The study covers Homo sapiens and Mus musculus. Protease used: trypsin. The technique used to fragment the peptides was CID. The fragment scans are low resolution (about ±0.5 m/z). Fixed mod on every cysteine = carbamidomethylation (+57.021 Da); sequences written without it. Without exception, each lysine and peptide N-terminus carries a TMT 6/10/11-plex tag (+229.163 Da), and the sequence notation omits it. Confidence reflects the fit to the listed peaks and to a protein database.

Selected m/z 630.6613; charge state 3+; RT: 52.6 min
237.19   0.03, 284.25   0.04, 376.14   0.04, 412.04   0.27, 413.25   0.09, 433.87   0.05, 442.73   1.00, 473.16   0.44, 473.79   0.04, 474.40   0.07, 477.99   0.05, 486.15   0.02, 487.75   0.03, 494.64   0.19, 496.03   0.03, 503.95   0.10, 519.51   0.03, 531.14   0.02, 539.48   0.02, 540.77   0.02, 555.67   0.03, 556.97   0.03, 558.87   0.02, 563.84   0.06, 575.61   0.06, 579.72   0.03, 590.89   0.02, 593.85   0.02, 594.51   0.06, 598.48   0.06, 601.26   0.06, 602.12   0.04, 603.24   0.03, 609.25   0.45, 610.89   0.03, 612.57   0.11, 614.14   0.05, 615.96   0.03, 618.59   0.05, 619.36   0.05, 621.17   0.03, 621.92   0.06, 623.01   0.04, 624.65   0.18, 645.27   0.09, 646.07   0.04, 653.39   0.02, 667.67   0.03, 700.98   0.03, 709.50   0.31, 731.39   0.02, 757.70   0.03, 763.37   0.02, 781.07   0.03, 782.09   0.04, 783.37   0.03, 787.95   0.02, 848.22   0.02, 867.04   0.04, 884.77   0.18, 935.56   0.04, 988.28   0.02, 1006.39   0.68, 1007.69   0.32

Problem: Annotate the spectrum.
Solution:
  376.14 y1
  473.16 y2
  601.26 y3
  442.73 y6^2
  1006.39 b7
  503.95 b7^2
  645.27 b10^2
  709.50 b11^2
  494.64 b7-H2O^2
  624.65 precursor-H2O^3

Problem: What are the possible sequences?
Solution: LESECSAPGEQPK - very high, 99%

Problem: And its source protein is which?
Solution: Sodium-driven chloride bicarbonate exchanger (SLC4A10, Q6U841, Homo sapiens), residues 890 to 902; the same sequence is also encoded elsewhere (other genes: 3).

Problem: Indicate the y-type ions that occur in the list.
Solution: y1, y2, y3 and y6.

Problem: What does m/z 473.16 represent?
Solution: The identity of the m/z 473.16 peak is y2: the last 2 residues (PK), charge 1+.

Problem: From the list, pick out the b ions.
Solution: b7, b10 and b11.